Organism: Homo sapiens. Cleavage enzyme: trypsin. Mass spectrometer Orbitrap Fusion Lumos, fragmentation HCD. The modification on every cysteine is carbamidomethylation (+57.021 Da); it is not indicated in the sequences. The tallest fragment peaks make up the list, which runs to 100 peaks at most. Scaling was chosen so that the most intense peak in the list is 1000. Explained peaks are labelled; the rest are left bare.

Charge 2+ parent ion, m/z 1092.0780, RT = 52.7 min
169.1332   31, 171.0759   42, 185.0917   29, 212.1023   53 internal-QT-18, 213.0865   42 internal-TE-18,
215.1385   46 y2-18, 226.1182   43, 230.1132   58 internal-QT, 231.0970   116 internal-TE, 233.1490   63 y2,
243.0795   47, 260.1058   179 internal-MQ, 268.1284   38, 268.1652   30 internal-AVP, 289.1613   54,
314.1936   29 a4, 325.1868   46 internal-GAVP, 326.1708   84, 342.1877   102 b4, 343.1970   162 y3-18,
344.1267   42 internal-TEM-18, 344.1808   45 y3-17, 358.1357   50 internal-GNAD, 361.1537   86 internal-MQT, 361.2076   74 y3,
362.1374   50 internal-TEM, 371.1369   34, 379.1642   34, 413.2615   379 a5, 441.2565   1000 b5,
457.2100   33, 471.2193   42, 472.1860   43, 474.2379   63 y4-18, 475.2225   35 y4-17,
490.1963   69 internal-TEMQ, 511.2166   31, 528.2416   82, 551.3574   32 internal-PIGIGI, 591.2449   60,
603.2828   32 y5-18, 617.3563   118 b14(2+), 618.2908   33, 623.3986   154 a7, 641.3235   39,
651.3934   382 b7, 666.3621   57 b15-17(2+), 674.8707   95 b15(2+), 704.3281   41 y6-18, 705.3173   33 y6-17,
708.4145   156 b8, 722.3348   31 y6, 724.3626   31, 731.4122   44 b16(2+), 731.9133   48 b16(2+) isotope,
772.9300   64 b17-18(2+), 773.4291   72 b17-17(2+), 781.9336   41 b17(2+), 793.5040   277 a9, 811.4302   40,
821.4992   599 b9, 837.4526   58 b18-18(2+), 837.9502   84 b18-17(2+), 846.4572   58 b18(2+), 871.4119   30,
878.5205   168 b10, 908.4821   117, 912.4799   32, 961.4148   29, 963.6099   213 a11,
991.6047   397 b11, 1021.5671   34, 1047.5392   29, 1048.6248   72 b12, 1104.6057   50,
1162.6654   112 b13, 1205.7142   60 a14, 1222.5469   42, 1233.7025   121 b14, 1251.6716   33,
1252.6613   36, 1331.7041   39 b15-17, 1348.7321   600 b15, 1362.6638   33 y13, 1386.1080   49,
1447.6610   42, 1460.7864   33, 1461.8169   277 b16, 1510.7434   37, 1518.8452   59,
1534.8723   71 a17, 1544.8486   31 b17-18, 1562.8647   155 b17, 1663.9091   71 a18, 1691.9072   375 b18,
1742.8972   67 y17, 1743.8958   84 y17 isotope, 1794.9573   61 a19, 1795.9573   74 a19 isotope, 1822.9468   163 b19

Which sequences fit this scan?
1. RGGAVPIGIGIGNADITEMQTI (0.99)

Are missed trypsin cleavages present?
Yes: after R1 (1 in all).

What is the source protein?
Collagen alpha-3(VI) chain (COL6A3, P12111), residues 1157 to 1178.